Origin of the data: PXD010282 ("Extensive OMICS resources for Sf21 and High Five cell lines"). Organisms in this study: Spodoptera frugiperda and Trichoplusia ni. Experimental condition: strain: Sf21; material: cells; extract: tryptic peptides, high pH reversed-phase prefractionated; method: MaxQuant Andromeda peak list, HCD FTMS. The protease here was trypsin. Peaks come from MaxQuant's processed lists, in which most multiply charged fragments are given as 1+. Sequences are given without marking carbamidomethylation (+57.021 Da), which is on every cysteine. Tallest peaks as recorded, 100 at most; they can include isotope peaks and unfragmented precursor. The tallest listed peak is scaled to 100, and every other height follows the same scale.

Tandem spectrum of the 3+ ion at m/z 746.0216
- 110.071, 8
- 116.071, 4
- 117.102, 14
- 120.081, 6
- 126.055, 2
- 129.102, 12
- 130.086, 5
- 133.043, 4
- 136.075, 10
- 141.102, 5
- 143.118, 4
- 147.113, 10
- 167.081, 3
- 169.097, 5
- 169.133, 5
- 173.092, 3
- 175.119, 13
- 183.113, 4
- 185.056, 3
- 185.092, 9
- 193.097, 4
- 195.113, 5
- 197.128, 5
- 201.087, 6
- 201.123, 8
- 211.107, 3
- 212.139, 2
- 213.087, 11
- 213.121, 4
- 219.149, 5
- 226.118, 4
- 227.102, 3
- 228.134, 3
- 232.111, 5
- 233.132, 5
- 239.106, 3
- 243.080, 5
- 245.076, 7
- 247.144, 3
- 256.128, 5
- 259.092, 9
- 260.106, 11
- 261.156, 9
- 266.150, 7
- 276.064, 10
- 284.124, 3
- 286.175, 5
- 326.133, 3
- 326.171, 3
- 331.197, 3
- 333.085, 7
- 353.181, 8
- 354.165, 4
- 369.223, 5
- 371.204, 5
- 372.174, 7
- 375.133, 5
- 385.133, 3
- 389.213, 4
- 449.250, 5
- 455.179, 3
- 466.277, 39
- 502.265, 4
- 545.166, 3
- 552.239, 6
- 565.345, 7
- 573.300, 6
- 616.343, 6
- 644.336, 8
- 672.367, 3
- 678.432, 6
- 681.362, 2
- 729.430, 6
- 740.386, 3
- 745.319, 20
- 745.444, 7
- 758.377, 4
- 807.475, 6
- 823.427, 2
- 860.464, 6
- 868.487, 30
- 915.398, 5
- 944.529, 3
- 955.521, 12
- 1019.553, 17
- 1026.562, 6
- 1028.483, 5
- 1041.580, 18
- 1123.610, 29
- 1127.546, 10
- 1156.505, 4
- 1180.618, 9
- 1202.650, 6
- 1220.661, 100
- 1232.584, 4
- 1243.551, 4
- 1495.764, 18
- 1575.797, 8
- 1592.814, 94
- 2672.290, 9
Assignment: VCDGPDPPENNPHEIVPPPR
How sure: 0.50
Also possible: VCDGPDPPENNPHELVPPPR (prob. 0.50)
Leucine and isoleucine cannot be told apart here.
Neutral mass: 2235.043 Da
Fragment matches under the best match: {"110.071": "imm(H)", "133.043": "imm(C(cam))", "175.119": "y1+", "232.111": "a2+", "260.106": "b2+", "333.085": "internal-CDG", "369.223": "y3+", "375.133": "b3+", "385.133": "internal-DGPD", "449.250": "y4-NH3+", "466.277": "y4+", "552.239": "internal-PPENN", "565.345": "y5+", "678.432": "y6+", "807.475": "y7+", "944.529": "y8+", "1041.580": "y9+", "1495.764": "y13+", "1575.797": "y14-NH3+", "1592.814": "y14+"}